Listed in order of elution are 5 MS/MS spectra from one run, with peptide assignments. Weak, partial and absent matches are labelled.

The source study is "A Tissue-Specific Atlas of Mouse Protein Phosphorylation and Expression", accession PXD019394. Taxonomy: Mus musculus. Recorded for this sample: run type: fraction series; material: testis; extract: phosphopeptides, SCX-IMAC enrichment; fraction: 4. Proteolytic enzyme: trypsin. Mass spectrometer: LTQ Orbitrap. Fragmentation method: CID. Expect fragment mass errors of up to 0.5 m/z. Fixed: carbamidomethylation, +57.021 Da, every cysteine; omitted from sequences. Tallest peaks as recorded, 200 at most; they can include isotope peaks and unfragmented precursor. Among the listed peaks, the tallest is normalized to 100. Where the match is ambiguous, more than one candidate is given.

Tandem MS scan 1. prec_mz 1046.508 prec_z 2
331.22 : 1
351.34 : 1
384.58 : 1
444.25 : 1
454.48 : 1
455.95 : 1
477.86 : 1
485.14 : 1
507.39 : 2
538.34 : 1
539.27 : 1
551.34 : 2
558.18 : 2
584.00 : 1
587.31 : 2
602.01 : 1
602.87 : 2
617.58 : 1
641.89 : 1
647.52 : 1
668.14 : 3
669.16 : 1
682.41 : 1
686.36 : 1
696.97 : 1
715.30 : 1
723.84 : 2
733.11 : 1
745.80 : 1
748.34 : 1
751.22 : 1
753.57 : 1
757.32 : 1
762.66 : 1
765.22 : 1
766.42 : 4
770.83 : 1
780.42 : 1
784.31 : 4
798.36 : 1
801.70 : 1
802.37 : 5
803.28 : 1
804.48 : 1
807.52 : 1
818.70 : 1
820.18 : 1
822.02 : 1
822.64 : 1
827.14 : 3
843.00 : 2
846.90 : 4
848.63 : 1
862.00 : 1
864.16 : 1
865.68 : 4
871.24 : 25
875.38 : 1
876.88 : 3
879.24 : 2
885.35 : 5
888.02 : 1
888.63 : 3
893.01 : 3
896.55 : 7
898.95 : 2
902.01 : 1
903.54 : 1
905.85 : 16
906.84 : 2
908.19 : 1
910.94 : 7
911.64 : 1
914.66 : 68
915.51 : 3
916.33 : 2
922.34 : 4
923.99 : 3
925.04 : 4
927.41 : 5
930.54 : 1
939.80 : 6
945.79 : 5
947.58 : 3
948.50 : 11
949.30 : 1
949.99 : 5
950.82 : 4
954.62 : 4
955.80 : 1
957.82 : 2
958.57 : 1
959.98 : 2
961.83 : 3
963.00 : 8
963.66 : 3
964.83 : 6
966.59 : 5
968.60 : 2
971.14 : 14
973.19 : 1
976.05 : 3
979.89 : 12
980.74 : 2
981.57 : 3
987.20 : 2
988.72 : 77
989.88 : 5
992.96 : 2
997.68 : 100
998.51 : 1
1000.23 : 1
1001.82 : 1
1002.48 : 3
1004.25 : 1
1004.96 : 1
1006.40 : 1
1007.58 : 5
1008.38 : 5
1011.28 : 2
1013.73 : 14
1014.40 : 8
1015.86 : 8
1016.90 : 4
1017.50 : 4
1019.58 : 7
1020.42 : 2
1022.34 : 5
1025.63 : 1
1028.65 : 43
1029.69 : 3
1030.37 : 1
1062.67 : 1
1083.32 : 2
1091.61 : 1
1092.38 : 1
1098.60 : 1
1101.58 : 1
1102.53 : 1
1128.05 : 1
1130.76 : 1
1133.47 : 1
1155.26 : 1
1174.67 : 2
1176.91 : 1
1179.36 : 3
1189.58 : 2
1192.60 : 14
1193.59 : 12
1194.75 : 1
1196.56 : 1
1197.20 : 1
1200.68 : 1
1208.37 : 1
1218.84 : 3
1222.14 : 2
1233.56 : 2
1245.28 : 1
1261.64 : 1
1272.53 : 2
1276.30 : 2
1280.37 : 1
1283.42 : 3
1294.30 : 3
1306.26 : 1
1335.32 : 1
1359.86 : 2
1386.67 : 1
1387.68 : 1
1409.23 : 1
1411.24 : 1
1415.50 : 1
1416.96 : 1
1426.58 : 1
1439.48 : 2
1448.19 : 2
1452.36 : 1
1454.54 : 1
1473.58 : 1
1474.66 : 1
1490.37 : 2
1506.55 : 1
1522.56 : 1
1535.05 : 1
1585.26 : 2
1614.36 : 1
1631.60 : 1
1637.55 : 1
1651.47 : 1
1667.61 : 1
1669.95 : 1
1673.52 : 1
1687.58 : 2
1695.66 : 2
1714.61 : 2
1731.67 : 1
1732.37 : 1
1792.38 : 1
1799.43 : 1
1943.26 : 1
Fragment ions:
* 885.35 = y9+
* 1192.60 = y12+
* 871.24 = y17++
* 914.66 = y18++
* 963.00 = y19++
* 1294.30 = b12+
* 981.57 = y10-NH3+
* 1174.67 = y12-H2O+
* 587.31 = b6-H2O+
* 802.37 = b8-H3PO4+
* 905.85 = y18-H2O++ or y18-NH3++
* 997.68 = precursor-H3PO4++
* 803.28 = b8-H3PO4+ isotope
* 1193.59 = y12+ isotope
Best candidate: S[Phospho]PSGPVKS[Phospho]PPLSPVGTTPVK - 85%; else S[Phospho]PSGPVKSPPLS[Phospho]PVGTTPVK - 5%
The site of the modification is ambiguous.
Mods: phosphorylation on S1 and phosphorylation on S8
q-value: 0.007
Species: Mus musculus

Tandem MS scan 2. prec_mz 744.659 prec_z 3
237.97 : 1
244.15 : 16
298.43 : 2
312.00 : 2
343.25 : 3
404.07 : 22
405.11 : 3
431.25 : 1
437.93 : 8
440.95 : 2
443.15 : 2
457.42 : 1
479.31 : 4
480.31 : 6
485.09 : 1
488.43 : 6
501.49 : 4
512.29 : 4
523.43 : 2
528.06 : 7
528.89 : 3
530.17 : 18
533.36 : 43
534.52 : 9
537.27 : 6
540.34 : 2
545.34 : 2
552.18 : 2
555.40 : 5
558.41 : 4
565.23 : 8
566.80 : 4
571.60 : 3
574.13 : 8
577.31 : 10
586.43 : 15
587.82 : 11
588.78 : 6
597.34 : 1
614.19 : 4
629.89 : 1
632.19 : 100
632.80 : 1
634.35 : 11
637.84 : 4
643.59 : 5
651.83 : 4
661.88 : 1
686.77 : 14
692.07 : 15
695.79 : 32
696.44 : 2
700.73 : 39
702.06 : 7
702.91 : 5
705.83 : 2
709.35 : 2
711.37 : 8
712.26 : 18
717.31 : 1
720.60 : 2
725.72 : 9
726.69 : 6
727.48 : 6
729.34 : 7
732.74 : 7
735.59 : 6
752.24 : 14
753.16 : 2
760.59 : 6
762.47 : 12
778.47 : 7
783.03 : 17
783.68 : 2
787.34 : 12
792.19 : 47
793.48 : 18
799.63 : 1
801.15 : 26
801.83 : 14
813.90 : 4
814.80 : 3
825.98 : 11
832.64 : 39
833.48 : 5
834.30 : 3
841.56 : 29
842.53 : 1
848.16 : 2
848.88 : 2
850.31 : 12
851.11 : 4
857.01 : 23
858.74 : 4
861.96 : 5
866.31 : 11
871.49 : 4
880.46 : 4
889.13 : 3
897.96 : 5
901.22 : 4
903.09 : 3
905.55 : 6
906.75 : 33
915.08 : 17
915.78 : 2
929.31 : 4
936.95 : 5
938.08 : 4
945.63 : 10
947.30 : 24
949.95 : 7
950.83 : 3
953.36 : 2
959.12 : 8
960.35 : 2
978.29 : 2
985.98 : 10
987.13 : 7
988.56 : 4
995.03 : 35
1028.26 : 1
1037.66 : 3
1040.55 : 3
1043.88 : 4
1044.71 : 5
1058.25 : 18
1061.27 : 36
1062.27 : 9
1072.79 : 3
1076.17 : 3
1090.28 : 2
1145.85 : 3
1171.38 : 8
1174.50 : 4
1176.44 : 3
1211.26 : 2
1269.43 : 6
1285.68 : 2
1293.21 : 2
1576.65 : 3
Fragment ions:
* 244.15 = y2+
* 404.07 = y3+
* 533.36 = y4+
* 632.19 = y5+
* 832.64 = y7+
* 947.30 = y8+
* 1061.27 = y9+
* 1174.50 = y10+
* 587.82 = y10++
* 565.23 = b5+
* 1058.25 = b10+
* 530.17 = b10++
* 1171.38 = b11+
* 586.43 = b11++
* 700.73 = b13++
* 850.31 = b16++
* 915.08 = b17++
* 995.03 = b18++
* 929.31 = y8-H2O+
* 960.35 = b10-H3PO4+
* 577.31 = b11-H2O++
* 651.83 = b13-H3PO4++
* 695.79 = b14-H3PO4++
* 752.24 = b15-H3PO4++
* 801.83 = b16-H3PO4++
* 841.56 = b16-H2O++
* 866.31 = b17-H3PO4++
* 945.63 = b18-H3PO4++
* 985.98 = b18-H2O++
* 312.00 = a3+
* 634.35 = b12-H2O++ or b6-H3PO4+
* 692.07 = b13-H2O++ or b13-NH3++
* 792.19 = b15-H2O++ or b15-NH3++
* 712.26 = precursor-H3PO4+++
* 405.11 = y3+ isotope
* 534.52 = y4+ isotope
* 833.48 = y7+ isotope
* 1062.27 = y9+ isotope
Best candidate: ATS[Phospho]PKS[Phospho]PSAALNDSLVECPK - 75%; else AT[Phospho]SPKS[Phospho]PSAALNDSLVECPK - 15%; else AT[Phospho]S[Phospho]PKSPSAALNDSLVECPK - 5%
The site of the modification is ambiguous.
Species: Mus musculus

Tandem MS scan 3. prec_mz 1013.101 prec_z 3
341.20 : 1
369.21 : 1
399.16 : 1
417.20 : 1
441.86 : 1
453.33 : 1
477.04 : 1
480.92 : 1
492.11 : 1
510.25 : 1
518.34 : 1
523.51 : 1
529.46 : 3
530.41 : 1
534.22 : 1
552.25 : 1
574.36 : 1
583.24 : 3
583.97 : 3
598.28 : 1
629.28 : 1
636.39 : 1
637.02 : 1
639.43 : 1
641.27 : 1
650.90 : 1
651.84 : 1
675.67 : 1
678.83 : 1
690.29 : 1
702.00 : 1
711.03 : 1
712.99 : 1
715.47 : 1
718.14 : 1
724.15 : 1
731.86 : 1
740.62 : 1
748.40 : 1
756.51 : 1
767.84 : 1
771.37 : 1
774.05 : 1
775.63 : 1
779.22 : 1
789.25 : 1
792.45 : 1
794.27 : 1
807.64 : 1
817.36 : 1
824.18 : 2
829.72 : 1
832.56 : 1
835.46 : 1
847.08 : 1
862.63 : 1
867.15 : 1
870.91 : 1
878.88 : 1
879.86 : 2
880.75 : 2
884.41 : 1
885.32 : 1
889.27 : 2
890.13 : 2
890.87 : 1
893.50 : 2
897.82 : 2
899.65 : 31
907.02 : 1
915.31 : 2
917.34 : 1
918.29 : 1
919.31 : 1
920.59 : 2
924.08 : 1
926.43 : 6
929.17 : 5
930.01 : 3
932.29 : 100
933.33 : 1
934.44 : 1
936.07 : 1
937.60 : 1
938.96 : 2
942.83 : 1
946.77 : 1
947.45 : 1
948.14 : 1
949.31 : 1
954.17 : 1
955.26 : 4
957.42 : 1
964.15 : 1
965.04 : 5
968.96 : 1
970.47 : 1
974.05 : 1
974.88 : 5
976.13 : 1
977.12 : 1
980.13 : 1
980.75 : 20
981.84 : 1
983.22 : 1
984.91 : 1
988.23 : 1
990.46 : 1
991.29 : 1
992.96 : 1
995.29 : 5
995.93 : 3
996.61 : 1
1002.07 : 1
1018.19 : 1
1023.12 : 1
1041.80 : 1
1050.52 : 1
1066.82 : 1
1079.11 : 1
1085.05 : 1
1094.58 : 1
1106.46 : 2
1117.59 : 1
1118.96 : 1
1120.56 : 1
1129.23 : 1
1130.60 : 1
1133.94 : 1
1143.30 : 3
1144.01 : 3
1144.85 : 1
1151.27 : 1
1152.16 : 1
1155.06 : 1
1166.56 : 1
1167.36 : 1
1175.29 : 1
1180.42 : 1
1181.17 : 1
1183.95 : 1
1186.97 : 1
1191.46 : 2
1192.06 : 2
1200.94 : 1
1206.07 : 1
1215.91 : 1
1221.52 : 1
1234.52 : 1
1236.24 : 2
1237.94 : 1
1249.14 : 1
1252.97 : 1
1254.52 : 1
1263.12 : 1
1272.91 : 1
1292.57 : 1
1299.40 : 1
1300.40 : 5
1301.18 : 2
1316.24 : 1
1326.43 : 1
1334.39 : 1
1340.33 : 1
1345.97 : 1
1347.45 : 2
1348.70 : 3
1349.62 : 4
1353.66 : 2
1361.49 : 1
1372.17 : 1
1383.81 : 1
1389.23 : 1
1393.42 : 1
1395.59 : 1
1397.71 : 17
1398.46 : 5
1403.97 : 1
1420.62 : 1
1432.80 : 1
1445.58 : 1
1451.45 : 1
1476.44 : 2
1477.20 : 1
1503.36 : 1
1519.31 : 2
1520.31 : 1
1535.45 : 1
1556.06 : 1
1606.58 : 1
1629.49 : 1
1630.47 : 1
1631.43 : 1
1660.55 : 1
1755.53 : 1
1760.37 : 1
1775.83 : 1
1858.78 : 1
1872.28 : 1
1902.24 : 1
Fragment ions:
* 529.46 = y5+
* 583.24 = y10++
* 1143.30 = y20++
* 1397.71 = y25++
* 932.29 = y25+++
* 974.88 = y26+++
* 1349.62 = y12-H3PO4+
* 1348.70 = y25-H3PO4++
* 899.65 = y25-H3PO4+++ or y24+++
* 980.75 = precursor-H3PO4+++
* 530.41 = y5+ isotope
Best candidate: DQPPEADGQELPLEAS[Phospho]DPESRS[Phospho]PLSGR - 55%; else DQPPEADGQELPLEAS[Phospho]DPES[Phospho]RSPLSGR - 15%; else DQPPEADGQELPLEASDPES[Phospho]RS[Phospho]PLSGR - 10%; else DQPPEADGQELPLEAS[Phospho]DPESRSPLS[Phospho]GR - 5%
The site of the modification is ambiguous.
Species: Mus musculus

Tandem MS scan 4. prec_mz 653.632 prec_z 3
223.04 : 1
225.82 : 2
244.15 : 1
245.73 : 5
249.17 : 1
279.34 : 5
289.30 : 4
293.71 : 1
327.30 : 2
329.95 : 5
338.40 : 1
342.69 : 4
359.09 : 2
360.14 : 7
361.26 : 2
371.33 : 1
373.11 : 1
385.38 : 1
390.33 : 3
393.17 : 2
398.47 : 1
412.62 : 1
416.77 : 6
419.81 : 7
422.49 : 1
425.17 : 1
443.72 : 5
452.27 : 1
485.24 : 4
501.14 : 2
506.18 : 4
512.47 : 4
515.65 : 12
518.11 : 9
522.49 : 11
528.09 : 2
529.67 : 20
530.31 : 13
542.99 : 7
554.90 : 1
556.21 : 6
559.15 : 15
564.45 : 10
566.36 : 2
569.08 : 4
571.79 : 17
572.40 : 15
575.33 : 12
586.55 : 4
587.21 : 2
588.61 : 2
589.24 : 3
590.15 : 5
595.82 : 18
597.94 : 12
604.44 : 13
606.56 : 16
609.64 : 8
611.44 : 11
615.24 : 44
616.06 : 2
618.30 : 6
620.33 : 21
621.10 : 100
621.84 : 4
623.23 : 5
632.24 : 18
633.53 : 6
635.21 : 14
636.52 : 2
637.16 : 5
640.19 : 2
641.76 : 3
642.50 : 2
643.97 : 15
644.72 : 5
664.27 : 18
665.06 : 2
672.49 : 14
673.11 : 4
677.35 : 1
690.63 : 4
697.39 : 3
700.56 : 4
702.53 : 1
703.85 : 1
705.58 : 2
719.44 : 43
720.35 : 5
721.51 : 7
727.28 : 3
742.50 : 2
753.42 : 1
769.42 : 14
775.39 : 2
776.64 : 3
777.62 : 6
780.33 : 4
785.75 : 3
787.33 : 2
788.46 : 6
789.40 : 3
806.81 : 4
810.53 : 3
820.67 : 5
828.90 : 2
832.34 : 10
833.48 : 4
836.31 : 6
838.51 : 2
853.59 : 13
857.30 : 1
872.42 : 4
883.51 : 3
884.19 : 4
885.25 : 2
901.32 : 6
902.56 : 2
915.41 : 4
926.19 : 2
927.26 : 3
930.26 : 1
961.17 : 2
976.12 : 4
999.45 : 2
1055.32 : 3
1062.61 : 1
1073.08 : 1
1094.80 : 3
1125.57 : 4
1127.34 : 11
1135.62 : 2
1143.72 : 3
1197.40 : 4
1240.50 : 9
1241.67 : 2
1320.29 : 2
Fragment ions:
* 289.30 = y2+
* 390.33 = y3+
* 518.11 = y4+
* 575.33 = y5+
* 719.44 = y7+
* 832.34 = y8+
* 416.77 = y8++
* 529.67 = y10++
* 586.55 = y11++
* 769.42 = y14++
* 901.32 = b7+
* 1127.34 = b9+
* 564.45 = b9++
* 1240.50 = b10+
* 515.65 = b9-H3PO4++
* 571.79 = b10-H3PO4++
* 643.97 = b12-H3PO4++
* 672.49 = b13-H3PO4++
* 615.24 = b11-H3PO4++ or y6-NH3+
* 632.24 = b5+ or y6+
* 664.27 = b11++ or y12++
* 720.35 = y7+ isotope
* 833.48 = y8+ isotope
* 1241.67 = b10+ isotope
Best candidate: SS[Phospho]S[Phospho]PIRLPEISGGQTNR - 45%; else S[Phospho]SS[Phospho]PIRLPEISGGQTNR - 45%; else S[Phospho]S[Phospho]SPIRLPEISGGQTNR - 10%
The site of the modification is ambiguous.
Species: Mus musculus

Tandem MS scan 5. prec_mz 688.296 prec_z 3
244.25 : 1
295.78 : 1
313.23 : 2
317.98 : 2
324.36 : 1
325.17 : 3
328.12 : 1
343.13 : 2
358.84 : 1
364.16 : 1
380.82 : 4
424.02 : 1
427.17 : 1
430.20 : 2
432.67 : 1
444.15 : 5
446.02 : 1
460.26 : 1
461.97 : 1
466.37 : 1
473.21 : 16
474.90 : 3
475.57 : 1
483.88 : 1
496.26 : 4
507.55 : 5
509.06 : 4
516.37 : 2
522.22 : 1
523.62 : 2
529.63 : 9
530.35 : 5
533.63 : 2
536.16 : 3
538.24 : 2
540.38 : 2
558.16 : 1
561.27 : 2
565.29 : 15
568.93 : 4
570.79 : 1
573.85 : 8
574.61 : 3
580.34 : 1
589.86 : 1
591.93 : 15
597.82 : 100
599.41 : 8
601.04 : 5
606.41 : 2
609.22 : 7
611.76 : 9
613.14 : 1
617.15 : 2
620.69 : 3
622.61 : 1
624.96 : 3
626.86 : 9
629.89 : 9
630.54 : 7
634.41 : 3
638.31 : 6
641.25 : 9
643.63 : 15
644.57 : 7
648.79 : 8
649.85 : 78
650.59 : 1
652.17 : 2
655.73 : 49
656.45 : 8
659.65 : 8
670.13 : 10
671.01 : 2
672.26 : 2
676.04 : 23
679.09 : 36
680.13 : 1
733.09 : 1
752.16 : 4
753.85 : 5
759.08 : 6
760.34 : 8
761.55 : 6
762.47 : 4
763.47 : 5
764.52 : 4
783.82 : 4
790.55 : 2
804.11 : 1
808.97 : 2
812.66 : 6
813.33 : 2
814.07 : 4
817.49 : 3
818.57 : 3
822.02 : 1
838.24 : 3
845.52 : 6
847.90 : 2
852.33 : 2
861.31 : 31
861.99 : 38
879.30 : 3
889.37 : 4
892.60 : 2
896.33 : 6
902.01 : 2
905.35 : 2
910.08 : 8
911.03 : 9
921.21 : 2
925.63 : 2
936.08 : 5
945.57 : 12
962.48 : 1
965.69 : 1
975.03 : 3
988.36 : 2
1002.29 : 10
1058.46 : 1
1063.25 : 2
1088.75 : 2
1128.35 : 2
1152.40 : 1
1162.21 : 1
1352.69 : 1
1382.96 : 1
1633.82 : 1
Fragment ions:
* 430.20 = y3+
* 561.27 = y4+
* 760.34 = y6+
* 889.37 = y7+
* 1002.29 = y8+
* 679.09 = y11++
* 905.35 = b8+
* 817.49 = b14++
* 670.13 = y11-H2O++
* 597.82 = y15-H3PO4+++
* 626.86 = y16-H3PO4+++
* 609.22 = b6-H3PO4+
* 910.08 = b16-H3PO4++
* 643.63 = b11-H2O++ or b11-NH3++
* 861.31 = y14++ or b15-H3PO4++
* 655.73 = precursor-H3PO4+++
Best candidate: SSS[Phospho]PTS[Phospho]PTRLEAQMWPK - 60%; else SS[Phospho]SPTS[Phospho]PTRLEAQMWPK - 20%; else S[Phospho]SSPTS[Phospho]PTRLEAQMWPK - 15%
The site of the modification is ambiguous.
Species: Mus musculus